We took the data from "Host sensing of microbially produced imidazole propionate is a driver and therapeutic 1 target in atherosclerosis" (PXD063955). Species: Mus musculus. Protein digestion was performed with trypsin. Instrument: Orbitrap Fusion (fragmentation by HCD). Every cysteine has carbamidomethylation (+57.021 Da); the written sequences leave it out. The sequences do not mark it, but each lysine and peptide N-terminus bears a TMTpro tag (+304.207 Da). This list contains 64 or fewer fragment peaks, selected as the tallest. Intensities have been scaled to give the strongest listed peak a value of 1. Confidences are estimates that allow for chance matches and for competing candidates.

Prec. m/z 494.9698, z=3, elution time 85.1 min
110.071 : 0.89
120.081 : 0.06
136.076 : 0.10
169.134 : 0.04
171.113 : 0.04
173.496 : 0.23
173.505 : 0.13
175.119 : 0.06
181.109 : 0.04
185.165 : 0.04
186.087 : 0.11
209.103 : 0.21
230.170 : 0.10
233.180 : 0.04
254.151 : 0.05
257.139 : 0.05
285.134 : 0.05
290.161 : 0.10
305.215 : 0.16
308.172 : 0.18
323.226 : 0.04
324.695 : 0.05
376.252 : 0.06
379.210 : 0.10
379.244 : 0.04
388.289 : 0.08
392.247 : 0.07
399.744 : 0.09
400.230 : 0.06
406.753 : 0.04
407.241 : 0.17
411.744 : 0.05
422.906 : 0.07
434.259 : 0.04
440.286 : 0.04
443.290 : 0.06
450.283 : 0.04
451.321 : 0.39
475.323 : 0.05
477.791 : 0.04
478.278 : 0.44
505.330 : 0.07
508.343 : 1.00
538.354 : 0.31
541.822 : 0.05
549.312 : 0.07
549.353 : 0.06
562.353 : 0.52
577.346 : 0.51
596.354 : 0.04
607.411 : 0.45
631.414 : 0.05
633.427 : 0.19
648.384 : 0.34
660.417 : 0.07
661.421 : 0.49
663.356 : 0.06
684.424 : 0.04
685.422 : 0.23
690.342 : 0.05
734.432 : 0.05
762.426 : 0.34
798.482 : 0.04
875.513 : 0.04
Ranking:
1. SLGVHFSK 0.99
Modifications: only the fixed ones
Mass error: +1.6 ppm
Backbone bonds with an ion: 7 of 7
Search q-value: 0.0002
Order taken from the database: none
Peak labels: 110.071 immonium H, 120.081 immonium F, 305.215 whole tag, 392.247 b(1), 399.744 b(5)^2+, 407.241 internal LGVH, 411.744 y(4)^2+, 451.321 y(1), 505.330 b(2), 538.354 y(2), 562.353 b(3), 633.427 a(4), 661.421 b(4), 685.422 y(3), 798.482 b(5)